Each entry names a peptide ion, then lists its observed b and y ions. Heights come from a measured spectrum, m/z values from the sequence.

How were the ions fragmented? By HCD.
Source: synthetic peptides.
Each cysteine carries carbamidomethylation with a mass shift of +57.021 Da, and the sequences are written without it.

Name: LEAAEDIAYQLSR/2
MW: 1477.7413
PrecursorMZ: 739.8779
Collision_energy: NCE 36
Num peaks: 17
175.119 150 y1
243.134 999 b2
262.151 140 y2
314.171 470 b3
375.235 130 y3
385.208 70 b4
503.294 180 y4
514.251 20 b5
629.278 40 b6
666.357 420 y5
737.394 839 y6
850.478 619 y7
965.505 589 y8
1094.548 480 y9
1165.585 340 y10
1236.622 509 y11
1365.664 40 y12

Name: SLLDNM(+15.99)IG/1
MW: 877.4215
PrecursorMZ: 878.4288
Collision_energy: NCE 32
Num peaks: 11
189.123 50 y2
201.123 649 b2
314.207 230 b3
336.159 509 y3
429.234 260 b4
450.202 250 y4
543.277 300 b5
565.229 50 y5
678.313 100 y6
690.313 999 b6
803.397 60 b7

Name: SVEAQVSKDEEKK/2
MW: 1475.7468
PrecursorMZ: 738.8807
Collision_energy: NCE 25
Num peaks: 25
147.113 290 y1
187.108 340 b2
275.208 599 y2
316.150 280 b3
387.187 290 b4
404.250 260 y3
515.246 210 b5
533.293 280 y4
545.791 120 y9^2+
581.309 440 y10^2+
614.314 200 b6
645.830 999 y11^2+
648.320 250 y5
665.828 140 b12^2+
776.415 140 y6
829.441 90 b8
863.447 649 y7
944.468 350 b9
962.515 440 y8
1073.511 210 b10
1090.574 290 y9
1161.611 170 y10
1202.554 719 b11
1290.654 150 y11
1330.649 400 b12

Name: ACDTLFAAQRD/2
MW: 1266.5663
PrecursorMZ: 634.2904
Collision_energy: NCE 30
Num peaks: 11
232.075 320 b2
290.146 80 y2
347.102 170 b3
418.204 100 y3
448.150 170 b4
489.242 240 y4
560.279 500 y5
707.347 999 y6
820.431 280 y7
921.479 260 y8
1036.506 549 y9

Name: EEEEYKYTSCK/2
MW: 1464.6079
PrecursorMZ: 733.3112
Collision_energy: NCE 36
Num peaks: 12
147.113 450 y1
259.092 270 b2
307.143 959 y2
388.135 210 b3
394.175 909 y3
495.223 999 y4
517.178 70 b4
658.286 579 y5
680.241 70 b5
808.336 270 b6
971.399 80 b7
1319.510 110 b10

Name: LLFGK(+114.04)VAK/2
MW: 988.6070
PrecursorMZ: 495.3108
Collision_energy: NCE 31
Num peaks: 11
147.113 60 y1
218.150 30 y2
227.175 230 b2
317.218 50 y3
374.244 90 b3
382.227 80 y6^2+
438.769 20 y7^2+
559.356 50 y4
616.378 280 y5
763.446 999 y6
876.530 160 y7

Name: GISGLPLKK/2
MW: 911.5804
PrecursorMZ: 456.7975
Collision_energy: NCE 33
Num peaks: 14
147.113 110 y1
171.113 220 b2
243.176 20 y4^2+
258.145 80 b3
275.208 160 y2
299.718 10 y5^2+
315.166 40 b4
371.745 120 y7^2+
388.292 30 y3
428.287 20 y8^2+
485.345 609 y4
598.429 60 y5
655.450 170 y6
742.482 999 y7

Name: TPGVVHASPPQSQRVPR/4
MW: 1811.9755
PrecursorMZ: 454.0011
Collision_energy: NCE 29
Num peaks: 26
175.119 20 y1
199.108 70 b2
256.129 20 b3
272.172 20 y2
296.166 100 b6^2+
331.685 40 b7^2+
355.198 20 b4
355.537 200 y9^3+
371.240 10 y3
375.201 40 b8^2+
435.749 20 y7^2+
453.913 380 y12^3+
484.275 260 y8^2+
486.936 170 y13^3+
519.958 70 y14^3+
532.802 859 y9^2+
538.966 999 y15^3+
571.317 989 y16^3+
576.318 729 y10^2+
591.325 20 b6
611.836 819 y11^2+
662.362 20 b7
680.366 400 y12^2+
729.900 90 y13^2+
749.394 10 b8
807.945 20 y15^2+

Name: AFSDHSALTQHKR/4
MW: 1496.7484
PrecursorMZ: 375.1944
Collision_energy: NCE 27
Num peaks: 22
175.119 190 y1
219.113 70 b2
220.640 100 y3^2+
284.669 10 y4^2+
303.214 120 y2
335.193 100 y5^2+
359.869 430 y9^3+
391.735 90 y6^2+
398.211 140 y10^3+
427.222 999 y11^3+
440.273 310 y3
470.770 370 y8^2+
476.244 509 y12^3+
539.299 200 y9^2+
568.331 140 y4
596.813 110 y10^2+
640.329 150 y11^2+
645.263 30 b6
669.379 150 y5
782.463 50 y6
853.500 40 y7
940.532 60 y8

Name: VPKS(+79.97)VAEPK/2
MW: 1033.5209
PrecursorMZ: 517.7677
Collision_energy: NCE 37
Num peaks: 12
147.113 150 y1
197.128 90 b2
244.166 999 y2
325.223 40 b3
373.208 30 y3
444.245 70 y4
468.234 490 y8^2+
543.314 100 y5
662.327 20 b6
710.312 80 y6
791.370 50 b7
935.460 40 y8

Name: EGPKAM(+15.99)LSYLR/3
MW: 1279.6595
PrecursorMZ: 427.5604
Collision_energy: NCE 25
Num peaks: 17
175.119 110 y1
187.071 10 b2
226.137 20 y3^2+
269.653 40 y4^2+
288.203 260 y2
326.195 20 y5^2+
399.713 10 y6^2+
435.231 10 y7^2+
451.266 999 y3
499.279 70 y8^2+
538.298 999 y4
547.805 200 y9^2+
576.316 90 y10^2+
630.292 40 b6
651.382 300 y5
743.376 20 b7
869.455 30 y7